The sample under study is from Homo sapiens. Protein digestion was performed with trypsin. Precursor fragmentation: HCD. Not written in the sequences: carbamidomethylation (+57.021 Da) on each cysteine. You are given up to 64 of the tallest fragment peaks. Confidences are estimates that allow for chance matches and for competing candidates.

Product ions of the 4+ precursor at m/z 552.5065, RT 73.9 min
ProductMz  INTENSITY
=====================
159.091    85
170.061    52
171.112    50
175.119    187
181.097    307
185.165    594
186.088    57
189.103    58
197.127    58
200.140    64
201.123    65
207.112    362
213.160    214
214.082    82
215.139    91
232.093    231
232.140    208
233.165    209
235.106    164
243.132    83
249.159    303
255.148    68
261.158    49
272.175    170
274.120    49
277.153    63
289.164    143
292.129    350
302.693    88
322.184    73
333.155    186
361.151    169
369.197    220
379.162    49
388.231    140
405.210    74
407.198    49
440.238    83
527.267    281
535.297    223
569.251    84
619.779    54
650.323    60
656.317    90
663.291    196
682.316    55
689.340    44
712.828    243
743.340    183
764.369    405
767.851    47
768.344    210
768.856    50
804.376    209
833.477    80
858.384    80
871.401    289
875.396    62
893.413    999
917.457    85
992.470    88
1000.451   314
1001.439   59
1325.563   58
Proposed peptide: SGSFLYQVSTHEQSESAHGR
Chance of being right: 0.50
Other contenders: SGSFIYQVSTHEQSESAHGR [0.50]
Mass alone cannot separate the I and L versions.
Fragment assignments (best match): 175.12 -> y1 | 214.08 -> b3-H2O | 232.09 -> b3 | 232.14 -> y2 | 274.12 -> int(GSF-H2O) | 292.13 -> int(GSF) | 361.15 -> b4-H2O | 369.20 -> y3 | 379.16 -> b4 | 405.21 -> int(LYQ) | 440.24 -> y4 | 527.27 -> y5 | 569.25 -> y10++ | 619.78 -> y11++ | 656.32 -> y6 | 663.29 -> y12++ | 712.83 -> y13++ | 743.34 -> y7 | 767.85 -> b14-NH3++ | 768.34 -> y14-NH3++ | 858.38 -> y15++ | 871.40 -> y8 | 875.40 -> b16-H2O++ | 1000.45 -> y9 | 1325.56 -> y12